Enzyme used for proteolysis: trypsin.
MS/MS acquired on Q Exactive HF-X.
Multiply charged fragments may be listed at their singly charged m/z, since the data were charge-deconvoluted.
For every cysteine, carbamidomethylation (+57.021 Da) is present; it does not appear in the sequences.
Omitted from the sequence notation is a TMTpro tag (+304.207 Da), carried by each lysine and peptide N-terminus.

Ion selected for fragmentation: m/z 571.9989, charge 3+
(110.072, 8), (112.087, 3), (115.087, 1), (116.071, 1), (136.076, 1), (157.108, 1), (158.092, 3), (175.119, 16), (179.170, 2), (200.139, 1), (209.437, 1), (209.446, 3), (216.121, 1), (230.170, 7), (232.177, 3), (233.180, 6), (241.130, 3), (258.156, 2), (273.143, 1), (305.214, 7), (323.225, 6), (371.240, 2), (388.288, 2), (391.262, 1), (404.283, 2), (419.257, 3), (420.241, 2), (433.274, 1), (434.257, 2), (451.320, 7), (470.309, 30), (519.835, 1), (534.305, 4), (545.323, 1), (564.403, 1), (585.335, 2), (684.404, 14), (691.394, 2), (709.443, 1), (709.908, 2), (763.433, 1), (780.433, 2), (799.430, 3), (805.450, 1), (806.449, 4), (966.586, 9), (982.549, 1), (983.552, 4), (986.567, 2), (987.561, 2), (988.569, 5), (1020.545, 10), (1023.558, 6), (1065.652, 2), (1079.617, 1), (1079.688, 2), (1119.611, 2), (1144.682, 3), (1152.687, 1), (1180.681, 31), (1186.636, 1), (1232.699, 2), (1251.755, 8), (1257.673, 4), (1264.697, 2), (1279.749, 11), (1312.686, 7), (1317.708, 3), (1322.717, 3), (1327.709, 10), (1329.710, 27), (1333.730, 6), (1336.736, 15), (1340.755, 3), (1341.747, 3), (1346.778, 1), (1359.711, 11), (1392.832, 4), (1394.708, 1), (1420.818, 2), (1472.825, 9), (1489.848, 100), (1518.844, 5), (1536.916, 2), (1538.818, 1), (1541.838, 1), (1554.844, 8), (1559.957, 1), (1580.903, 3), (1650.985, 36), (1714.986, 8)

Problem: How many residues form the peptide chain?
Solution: 9 residues in total.

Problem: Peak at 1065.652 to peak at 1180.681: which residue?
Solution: Here the gap is 115.029, a match for aspartate (D) with its residue mass of 115.027.

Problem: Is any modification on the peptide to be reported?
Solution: Yes, the peptide is modified: oxidation on M8.

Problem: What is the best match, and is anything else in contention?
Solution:
1. NKDVDVLM(+15.99)R, probability 99%

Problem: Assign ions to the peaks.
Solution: 112.09 [imm. R-NH3]; 157.11 [y1-H2O]; 158.09 [y1-NH3]; 175.12 [y1]; 258.16 [y2-CH4SO]; 305.21 [tag ion]; 371.24 [y3-CH4SO]; 391.26 [a1]; 419.26 [b1]; 470.31 [y4-CH4SO]; 534.31 [y4]; 585.34 [y5-CH4SO]; 684.40 [y6-CH4SO]; 799.43 [y7-CH4SO]; 966.59 [b3]; 1065.65 [b4]; 1152.69 [a5]; 1180.68 [b5]; 1251.76 [a6]; 1279.75 [b6]; 1392.83 [b7]